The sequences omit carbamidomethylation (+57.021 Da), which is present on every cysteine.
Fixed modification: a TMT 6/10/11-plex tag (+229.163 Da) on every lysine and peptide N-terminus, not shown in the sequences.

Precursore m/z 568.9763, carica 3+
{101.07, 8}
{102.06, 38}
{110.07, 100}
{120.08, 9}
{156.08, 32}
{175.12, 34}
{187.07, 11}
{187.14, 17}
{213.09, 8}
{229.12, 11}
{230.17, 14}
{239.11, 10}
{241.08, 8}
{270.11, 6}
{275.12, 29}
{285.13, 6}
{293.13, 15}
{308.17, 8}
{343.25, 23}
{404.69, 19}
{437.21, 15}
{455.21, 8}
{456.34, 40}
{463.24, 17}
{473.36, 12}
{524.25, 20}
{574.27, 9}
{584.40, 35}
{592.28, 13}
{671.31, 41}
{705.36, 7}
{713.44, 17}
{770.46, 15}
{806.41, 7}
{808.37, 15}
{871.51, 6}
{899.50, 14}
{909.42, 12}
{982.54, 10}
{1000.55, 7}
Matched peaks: 156.08 (y(1)+ +H) | 293.13 (y(2)+ +H) | 463.24 (y(4)+ +GL) | 592.28 (y(5)+ +E) | 705.36 (y(6)+ +I) | 806.41 (y(7)+ +T) | 343.25 (b(1)+ +L) | 456.34 (b(2)+ +L) | 584.40 (b(3)+ +Q) | 713.44 (b(4)+ +E) | 770.46 (b(5)+ +G) | 899.50 (b(6)+ +E) | 1000.55 (b(7)+ +T) | 275.12 (y(2)-H2O+) | 574.27 (y(5)-H2O+) | 982.54 (b(7)-H2O+) | 871.51 (a(6)+) | 187.07 (int. EG) | 308.17 (int. GLH) | 437.21 (int. EGLH) | 101.07 (Q immonium) | 102.06 (E immonium) | 110.07 (H immonium) | 230.17 (whole tag)
Proposed peptide: LLQEGETIEGLHH
How sure: 0.99
PTMs: only the fixed ones | Formula: C72[13C]4H122N19[15N]O24 | Theoretical neutral mass: 1703.9045 Da | Explained intensity: 67% | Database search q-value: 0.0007 | Organism: Nematostella vectensis | Observed mass: 1703.907 Da | Stretches of unproven order: G10-L11

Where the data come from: The material is from Nematostella vectensis. Sample details: material: decellularized mesoglea (extracellular matrix). Protease for the digest: trypsin. The experiment used Q Exactive as its mass spectrometer.